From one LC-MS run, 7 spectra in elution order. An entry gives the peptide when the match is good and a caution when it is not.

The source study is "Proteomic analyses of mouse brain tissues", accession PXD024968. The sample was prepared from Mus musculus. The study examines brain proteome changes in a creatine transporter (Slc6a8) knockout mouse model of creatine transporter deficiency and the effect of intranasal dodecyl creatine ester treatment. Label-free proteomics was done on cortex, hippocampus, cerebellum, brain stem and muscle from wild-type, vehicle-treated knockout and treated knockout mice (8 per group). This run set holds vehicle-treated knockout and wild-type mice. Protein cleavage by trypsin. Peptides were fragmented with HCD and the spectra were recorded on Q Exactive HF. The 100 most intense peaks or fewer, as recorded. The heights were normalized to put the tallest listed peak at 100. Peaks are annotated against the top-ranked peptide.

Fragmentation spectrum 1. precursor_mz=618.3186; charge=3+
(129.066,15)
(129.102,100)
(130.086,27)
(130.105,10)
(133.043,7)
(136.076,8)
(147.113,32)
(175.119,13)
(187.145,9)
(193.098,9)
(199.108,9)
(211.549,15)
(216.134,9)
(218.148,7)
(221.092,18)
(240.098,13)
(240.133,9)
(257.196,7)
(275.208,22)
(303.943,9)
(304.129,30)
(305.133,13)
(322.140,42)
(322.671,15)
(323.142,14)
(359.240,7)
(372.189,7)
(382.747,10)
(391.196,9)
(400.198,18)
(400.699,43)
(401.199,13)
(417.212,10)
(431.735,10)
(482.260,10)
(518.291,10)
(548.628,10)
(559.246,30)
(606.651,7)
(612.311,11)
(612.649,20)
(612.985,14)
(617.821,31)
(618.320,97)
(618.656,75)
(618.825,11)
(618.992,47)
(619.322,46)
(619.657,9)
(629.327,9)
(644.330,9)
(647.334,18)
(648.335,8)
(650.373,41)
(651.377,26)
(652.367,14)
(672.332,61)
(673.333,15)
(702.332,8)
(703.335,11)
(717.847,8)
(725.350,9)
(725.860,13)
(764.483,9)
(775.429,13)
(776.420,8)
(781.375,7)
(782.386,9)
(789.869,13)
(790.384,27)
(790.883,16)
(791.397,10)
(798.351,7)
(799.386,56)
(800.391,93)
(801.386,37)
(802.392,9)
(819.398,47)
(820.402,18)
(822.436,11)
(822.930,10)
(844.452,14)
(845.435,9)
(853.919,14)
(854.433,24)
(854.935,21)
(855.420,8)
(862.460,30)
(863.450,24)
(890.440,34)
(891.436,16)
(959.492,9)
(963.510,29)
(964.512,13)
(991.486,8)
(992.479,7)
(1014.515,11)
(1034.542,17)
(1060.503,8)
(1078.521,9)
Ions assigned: 129.102: y1-H2O | 618.320: precursor+++ | 618.656: precursor+++ iso1 | 618.992: precursor+++ iso2 | 619.322: precursor+++ iso3 | 147.113: y1 | 862.460: b8 | 130.086: y1-NH3 | 275.208: y2 | 612.649: precursor-NH3+++ | 647.334: b6 | 844.452: b8-H2O | 853.919: b15++ | 612.985: precursor-NH3+++ iso1 | 789.869: b14++ | 612.311: precursor-H2O+++ | 431.735: b8++ | 791.397: y6 | 130.105: y1-H2O iso1 | 845.435: b8-NH3 | 725.350: b13++ | 629.327: b6-H2O | 187.145: a2 | 648.335: b6 iso1 | 991.486: y8 | 257.196: y2-H2O | 781.375: b14-NH3++
Peptide candidates: {"LTDFGLSKEAIDHEKK, carrying a sodium ion in place of a proton (+21.982 Da) at an undetermined site": 0.35, "something else": 0.65}
Precursor neutral mass: 1851.934 Da

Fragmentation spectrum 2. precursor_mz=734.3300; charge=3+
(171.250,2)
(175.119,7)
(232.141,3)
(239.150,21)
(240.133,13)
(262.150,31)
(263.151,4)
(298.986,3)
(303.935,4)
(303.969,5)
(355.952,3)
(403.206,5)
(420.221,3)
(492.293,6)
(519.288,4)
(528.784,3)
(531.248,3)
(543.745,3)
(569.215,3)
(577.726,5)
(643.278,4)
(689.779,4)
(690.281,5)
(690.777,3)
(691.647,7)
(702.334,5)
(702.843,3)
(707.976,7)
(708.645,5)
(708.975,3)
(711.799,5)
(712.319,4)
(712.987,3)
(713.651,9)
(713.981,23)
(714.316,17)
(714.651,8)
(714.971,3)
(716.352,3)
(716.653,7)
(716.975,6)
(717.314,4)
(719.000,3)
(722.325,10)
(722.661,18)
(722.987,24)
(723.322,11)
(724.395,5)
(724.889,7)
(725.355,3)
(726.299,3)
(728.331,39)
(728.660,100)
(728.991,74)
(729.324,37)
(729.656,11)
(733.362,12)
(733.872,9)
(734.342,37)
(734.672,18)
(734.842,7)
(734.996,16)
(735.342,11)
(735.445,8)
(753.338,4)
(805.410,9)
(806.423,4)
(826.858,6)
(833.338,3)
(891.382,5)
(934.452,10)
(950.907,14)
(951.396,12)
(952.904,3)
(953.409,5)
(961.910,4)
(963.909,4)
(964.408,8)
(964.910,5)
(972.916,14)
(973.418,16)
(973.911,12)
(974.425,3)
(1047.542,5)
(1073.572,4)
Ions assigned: 728.660: precursor-NH3+++ | 728.991: precursor-NH3+++ iso1 | 728.331: precursor-H2O+++ | 729.324: precursor-NH3+++ iso2 | 262.150: y2 | 239.150: b2-H2O | 973.418: y16++ iso1 | 972.916: y16++ | 240.133: b2-NH3 | 973.911: y16++ iso2 | 729.656: precursor-NH3+++ iso3 | 934.452: y8 | 805.410: y7 | 964.408: y16-NH3++ | 691.647: y17+++ | 175.119: y1 | 826.858: y14++ | 891.382: y15++ | 1047.542: y9 | 403.206: y7++ | 577.726: b9++ | 964.910: y16-NH3++ iso1 | 690.281: b11-NH3++ | 519.288: y4 | 643.278: y11++ | 963.909: y16-H2O++ | 961.910: b16-NH3++ | 753.338: y13-H2O++ | 263.151: y2 iso1 | 689.779: b11-H2O++ | 569.215: b9-NH3++ | 833.338: b14-NH3++ | 690.777: b11-NH3++ iso1 | 531.248: b4-H2O | 420.221: b3
Peptide candidates: {"QKYEETHAELEASQKESR, carrying a calcium ion in place of two protons (+37.947 Da) at an undetermined site": 0.90}
Precursor neutral mass: 2199.968 Da

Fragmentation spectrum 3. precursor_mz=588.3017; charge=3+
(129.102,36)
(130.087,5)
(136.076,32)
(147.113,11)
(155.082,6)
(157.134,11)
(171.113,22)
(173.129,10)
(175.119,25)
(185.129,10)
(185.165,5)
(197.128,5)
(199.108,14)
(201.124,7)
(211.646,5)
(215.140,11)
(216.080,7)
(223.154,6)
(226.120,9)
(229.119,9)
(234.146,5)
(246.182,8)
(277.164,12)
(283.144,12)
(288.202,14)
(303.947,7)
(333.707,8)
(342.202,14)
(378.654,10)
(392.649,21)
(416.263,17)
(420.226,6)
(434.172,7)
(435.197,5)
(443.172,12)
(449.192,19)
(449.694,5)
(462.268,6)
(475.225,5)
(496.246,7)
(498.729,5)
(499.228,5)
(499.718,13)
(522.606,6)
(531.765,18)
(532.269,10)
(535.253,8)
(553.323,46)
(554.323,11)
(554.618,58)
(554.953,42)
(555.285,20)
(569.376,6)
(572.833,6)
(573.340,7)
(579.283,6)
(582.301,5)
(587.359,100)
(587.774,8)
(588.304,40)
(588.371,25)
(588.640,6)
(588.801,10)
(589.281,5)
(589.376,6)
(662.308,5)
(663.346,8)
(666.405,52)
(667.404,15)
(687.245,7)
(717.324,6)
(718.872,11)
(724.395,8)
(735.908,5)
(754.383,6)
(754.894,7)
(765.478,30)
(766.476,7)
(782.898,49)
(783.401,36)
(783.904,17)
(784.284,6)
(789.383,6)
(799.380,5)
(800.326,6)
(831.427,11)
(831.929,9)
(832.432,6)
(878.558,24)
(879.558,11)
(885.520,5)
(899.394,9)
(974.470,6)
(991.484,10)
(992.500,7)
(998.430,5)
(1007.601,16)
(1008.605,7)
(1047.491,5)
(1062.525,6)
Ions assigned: 554.618: y14+++ | 666.405: y5 | 782.898: y13++ | 553.323: y4 | 554.953: y14+++ iso1 | 588.304: precursor+++ | 783.401: y13++ iso1 | 765.478: y6 | 175.119: y1 | 878.558: y7 | 171.113: a2 | 555.285: y14+++ iso2 | 416.263: y3 | 783.904: y13++ iso2 | 1007.601: y8 | 667.404: y5 iso1 | 288.202: y2 | 342.202: internal-ELV | 199.108: b2 | 499.718: b9++ | 443.172: b8++ | 277.164: y4++ | 554.323: y4 iso1 | 718.872: y11++ | 831.427: y14++ | 879.558: y7 iso1 | 378.654: b7++ | 831.929: y14++ iso1 | 226.120: internal-PGA | 333.707: y5++ | 1008.605: y8 iso1 | 573.340: y9++ iso1 | 766.476: y6 iso1 | 434.172: b8-H2O++ | 588.640: precursor+++ iso1 | 572.833: y9++ | 155.082: internal-PG | 754.383: y12++ | 832.432: y14++ iso2 | 582.301: precursor-H2O+++ | 998.430: b9
Peptide candidates: {"TPGAM(diox)EHELVLHQLR": 0.90}
Share of listed intensity explained: 55%
Precursor neutral mass: 1761.883 Da

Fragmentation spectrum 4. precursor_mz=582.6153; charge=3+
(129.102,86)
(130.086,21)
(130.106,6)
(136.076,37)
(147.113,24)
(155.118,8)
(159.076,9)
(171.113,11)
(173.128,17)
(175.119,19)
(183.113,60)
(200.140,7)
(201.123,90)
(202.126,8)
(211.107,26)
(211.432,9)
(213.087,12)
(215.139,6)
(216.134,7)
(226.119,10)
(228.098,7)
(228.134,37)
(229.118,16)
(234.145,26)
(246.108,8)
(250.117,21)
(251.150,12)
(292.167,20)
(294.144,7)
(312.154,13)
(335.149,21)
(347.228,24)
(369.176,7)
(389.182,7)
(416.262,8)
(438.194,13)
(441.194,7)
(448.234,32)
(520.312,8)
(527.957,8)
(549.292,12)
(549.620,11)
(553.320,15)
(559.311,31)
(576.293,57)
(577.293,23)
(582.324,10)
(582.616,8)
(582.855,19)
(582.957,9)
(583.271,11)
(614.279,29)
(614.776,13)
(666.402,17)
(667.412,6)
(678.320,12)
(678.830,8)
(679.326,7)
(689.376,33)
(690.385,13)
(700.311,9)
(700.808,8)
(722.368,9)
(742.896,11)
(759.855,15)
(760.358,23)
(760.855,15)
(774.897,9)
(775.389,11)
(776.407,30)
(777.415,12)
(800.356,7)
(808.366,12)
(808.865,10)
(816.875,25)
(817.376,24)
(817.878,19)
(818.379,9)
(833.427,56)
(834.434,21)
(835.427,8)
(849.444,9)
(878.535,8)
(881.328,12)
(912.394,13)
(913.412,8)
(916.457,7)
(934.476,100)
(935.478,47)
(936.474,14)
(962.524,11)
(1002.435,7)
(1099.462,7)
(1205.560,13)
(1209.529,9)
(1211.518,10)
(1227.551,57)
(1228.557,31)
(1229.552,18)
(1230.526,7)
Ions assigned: 129.102: y1-H2O | 1227.551: y10 | 136.076: Y immonium | 228.134: b2 | 559.311: y5 | 1228.557: y10 iso1 | 614.279: y10++ | 211.107: b2-NH3 | 234.145: y2 | 816.875: y13++ | 147.113: y1 | 347.228: y3 | 817.376: y13++ iso1 | 760.358: y12++ iso1 | 130.086: y1-NH3 | 817.878: y13++ iso2 | 1229.552: y10 iso2 | 759.855: y12++ | 760.855: y12++ iso2 | 614.776: y10++ iso1 | 808.366: y13-NH3++ | 678.320: y11++ | 251.150: b4-H2O++ | 808.865: y13-NH3++ iso1 | 1209.529: y10-H2O | 722.368: y6 | 700.311: b11++ | 818.379: y13++ iso3 | 582.616: precursor+++ | 700.808: b11++ iso1 | 200.140: a2 | 216.134: y2-H2O | 800.356: b13++ | 1002.435: y8 | 130.106: y1-H2O iso1
Peptide candidates: {"LNYKPQEEYPDLSK with a sodium ion in place of a proton (+21.982 Da) (unlocalised)": 0.90}
Precursor neutral mass: 1744.824 Da

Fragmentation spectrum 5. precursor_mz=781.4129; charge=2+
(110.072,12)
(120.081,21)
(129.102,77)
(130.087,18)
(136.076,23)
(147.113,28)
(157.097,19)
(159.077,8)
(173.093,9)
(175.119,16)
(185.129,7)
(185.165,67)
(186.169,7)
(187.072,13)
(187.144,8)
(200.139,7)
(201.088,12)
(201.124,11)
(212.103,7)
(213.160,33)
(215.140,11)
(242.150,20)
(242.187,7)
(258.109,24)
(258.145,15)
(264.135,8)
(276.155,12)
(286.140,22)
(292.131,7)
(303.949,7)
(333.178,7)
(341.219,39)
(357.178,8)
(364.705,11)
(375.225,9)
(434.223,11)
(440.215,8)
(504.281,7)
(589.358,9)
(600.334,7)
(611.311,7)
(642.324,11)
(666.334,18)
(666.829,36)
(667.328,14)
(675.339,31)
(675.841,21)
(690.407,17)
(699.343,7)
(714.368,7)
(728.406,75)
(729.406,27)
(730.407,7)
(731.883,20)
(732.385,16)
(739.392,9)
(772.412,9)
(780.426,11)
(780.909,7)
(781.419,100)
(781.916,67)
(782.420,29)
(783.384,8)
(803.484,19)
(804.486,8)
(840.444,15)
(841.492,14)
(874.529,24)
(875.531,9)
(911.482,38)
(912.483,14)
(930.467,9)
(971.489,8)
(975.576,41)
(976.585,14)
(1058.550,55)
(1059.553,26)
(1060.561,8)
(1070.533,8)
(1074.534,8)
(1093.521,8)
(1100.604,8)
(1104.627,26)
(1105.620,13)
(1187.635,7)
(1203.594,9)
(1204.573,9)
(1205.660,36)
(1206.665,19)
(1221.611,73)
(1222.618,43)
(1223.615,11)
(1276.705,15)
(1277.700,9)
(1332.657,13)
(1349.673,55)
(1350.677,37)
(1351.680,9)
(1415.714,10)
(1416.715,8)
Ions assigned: none
Peptide candidates: no peptide assigned
Precursor neutral mass: 1560.811 Da

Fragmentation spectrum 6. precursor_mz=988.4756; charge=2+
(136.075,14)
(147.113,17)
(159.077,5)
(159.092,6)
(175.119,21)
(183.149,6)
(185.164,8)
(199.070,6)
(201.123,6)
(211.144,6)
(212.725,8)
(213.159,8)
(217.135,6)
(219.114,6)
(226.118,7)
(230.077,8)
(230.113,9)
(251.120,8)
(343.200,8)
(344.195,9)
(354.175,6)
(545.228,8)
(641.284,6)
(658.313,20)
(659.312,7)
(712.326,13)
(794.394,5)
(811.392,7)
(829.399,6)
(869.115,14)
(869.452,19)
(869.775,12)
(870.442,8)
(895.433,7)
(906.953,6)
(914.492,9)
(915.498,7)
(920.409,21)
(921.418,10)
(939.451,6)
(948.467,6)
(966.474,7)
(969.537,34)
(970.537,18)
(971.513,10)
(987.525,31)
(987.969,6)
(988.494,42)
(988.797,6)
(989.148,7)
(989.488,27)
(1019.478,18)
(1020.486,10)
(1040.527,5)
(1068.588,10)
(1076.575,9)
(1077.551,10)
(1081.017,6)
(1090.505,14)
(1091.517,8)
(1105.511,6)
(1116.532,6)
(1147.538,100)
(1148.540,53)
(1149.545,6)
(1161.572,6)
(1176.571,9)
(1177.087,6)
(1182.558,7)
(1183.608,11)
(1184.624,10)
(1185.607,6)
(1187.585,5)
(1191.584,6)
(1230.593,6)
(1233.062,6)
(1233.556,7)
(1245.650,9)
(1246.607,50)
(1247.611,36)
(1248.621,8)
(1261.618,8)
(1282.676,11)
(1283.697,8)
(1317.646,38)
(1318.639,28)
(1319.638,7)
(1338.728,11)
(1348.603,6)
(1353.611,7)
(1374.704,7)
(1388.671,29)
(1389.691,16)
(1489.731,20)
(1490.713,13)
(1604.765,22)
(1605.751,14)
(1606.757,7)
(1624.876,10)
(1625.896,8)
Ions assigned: 1147.538: y11 | 1148.540: y11 iso1 | 1246.607: y12 | 1317.646: y13 | 1247.611: y12 iso1 | 1388.671: y14 | 1318.639: y13 iso1 | 1604.765: y16 | 920.409: y8 | 175.119: y1 | 1489.731: y15 | 658.313: y6 | 1019.478: y9 | 1090.505: y10 | 712.326: b9-H2O | 1020.486: y9 iso1 | 921.418: y8 iso1 | 1248.621: y12 iso2 | 1091.517: y10 iso1 | 545.228: y5 | 343.200: internal-TAAV | 811.392: b10-H2O | 1319.638: y13 iso2 | 659.312: y6 iso1 | 829.399: b10 | 201.123: internal-IS | 1149.545: y11 iso2 | 354.175: b5-H2O | 641.284: b8-H2O | 939.451: b12-H2O | 1185.607: b14-H2O | 159.077: b2
Peptide candidates: {"GTGGVDTAAVGAVFDISN(-nh3)ADR": 0.70, "something else": 0.30}
Precursor neutral mass: 1974.937 Da

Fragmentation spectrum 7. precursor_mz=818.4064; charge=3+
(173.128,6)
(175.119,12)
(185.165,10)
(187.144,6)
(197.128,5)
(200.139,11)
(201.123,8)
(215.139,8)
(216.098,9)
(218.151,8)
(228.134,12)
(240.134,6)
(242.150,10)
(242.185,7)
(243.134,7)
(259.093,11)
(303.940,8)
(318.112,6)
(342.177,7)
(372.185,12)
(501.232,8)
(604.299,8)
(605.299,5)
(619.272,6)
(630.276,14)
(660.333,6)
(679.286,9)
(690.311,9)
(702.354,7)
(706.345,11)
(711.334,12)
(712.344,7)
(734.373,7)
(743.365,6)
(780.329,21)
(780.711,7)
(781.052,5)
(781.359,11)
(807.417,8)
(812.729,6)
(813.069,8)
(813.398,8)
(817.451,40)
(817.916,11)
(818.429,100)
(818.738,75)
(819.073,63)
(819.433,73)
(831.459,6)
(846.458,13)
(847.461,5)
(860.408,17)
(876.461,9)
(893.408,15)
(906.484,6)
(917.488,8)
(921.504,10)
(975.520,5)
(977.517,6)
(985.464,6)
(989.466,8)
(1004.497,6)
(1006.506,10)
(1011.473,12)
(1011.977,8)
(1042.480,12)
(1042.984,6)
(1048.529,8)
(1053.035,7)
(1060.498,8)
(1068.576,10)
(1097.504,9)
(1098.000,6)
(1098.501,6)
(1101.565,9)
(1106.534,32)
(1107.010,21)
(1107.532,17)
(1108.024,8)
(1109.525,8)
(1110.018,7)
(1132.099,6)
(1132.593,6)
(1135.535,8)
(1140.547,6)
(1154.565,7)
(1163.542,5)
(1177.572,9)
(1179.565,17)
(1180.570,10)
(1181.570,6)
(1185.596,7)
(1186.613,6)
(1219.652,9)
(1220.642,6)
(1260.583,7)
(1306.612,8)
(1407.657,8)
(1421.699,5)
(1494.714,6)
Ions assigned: 1106.534: y19++ | 1011.473: b17++ | 781.359: y14++ | 200.139: y2-H2O | 1097.504: y19-H2O++ | 604.299: b10++ | 1011.977: b17++ iso1 | 201.123: y2-NH3 | 218.151: y2 | 1109.525: b19-H2O++ | 780.711: y20+++ | 242.185: b2 | 1110.018: b19-H2O++ iso1 | 1098.501: y19-H2O++ iso2 | 985.464: y17++ | 1098.000: y19-H2O++ iso1 | 781.052: y20+++ iso1
Peptide candidates: {"IKELTERAEDEEEINAELTAK + a sodium ion in place of a proton (+21.982 Da) (site open)": 0.40, "something else": 0.60}
Precursor neutral mass: 2452.197 Da